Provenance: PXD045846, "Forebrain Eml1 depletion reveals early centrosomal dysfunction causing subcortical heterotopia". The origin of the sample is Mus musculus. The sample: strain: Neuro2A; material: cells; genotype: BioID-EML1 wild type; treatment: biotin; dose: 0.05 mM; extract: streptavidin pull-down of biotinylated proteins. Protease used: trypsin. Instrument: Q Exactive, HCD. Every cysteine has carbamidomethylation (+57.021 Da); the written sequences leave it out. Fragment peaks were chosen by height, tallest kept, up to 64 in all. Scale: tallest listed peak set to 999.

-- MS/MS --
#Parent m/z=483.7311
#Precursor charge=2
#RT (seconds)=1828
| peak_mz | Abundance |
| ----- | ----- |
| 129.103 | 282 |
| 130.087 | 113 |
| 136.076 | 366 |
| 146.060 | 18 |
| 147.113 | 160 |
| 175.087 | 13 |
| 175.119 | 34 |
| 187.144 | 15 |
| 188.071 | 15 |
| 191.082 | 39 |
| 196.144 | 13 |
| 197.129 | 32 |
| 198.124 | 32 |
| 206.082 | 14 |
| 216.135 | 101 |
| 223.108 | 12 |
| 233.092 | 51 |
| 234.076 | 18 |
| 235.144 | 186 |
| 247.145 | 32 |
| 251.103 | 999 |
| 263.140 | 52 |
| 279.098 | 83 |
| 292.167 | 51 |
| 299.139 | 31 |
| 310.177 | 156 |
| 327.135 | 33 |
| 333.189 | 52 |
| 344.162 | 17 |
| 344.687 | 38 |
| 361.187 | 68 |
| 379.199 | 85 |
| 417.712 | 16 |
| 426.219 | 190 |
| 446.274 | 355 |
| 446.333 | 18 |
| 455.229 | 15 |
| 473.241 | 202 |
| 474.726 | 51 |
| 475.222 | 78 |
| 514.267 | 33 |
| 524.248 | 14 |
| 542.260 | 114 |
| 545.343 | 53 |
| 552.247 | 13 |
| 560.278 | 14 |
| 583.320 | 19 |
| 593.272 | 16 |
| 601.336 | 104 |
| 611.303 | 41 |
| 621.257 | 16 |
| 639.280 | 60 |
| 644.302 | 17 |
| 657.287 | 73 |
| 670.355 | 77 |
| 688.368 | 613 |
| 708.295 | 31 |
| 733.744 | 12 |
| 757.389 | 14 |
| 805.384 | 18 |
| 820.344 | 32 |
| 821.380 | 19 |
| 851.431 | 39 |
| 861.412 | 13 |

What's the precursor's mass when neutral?
Mass (neutral) 965.448 Da, computed as (m/z − 1.00728) × 2.

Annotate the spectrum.
147.113 = y1+ +K, 310.177 = y2+ +Y, 473.241 = y3+ +Y, 601.336 = y4+ +K, 688.368 = y5+ +S, 344.687 = y5++, 851.431 = y6+ +Y, 426.219 = y6++, 279.098 = b2+ +DY, 657.287 = b5+ +SKY, 129.103 = y1-H2O+, 130.087 = y1-NH3+, 292.167 = y2-H2O+, 455.229 = y3-H2O+, 670.355 = y5-H2O+, 639.280 = b5-H2O+, 251.103 = a2+, 474.726 = parent-H2O++, 475.222 = parent-NH3++, 198.124 = internal SK-H2O, 216.135 = internal SK, 299.139 = internal YY-CO, 327.135 = internal YY, 361.187 = internal YSK-H2O, 379.199 = internal YSK, 542.260 = internal YSKY, 136.076 = imm Y

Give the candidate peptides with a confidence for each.
DYSKYYK (almost certain, 99%)

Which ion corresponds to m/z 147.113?
Assignment for m/z 147.113: y1+, i.e. the last residue (K), charge 1+.